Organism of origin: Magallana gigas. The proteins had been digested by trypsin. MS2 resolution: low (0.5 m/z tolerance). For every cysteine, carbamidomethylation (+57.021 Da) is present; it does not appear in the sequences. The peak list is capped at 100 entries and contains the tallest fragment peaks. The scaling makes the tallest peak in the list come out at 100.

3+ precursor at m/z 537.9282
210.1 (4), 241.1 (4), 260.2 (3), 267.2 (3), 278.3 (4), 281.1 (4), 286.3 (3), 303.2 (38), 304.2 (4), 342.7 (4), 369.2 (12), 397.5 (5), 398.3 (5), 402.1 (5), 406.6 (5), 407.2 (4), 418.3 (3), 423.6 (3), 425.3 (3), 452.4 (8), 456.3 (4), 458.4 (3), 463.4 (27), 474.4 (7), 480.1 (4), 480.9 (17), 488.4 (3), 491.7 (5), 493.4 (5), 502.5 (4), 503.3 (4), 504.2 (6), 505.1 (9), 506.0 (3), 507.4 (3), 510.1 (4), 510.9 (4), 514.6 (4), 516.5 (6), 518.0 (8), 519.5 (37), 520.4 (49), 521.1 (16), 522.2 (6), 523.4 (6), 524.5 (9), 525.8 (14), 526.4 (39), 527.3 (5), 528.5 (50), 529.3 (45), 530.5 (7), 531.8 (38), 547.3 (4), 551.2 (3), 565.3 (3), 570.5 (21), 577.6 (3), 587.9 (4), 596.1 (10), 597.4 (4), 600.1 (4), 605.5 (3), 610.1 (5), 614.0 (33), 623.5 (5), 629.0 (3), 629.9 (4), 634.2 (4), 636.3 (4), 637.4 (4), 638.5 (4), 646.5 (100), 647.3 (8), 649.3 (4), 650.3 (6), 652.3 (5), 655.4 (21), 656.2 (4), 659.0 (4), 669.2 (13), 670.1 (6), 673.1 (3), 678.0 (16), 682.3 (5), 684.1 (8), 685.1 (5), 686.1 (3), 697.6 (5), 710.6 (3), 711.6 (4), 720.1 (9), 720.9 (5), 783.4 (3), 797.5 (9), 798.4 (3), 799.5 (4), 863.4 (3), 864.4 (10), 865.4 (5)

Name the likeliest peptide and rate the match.
QEQSTLIQHEDQR
Est. probability: 0.99

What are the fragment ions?
303.2 -> y2+ +QR; 418.3 -> y3+ +D; 547.3 -> y4+ +E; 684.1 -> y5+ +H; 463.4 -> y7++ +IQ; 519.5 -> y8++ +L; 570.5 -> y9++ +T; 614.0 -> y10++ +S; 678.0 -> y11++ +Q; 655.4 -> b11++; 369.2 -> b3-NH3+; 524.5 -> b9-H2O++; 646.5 -> b11-H2O++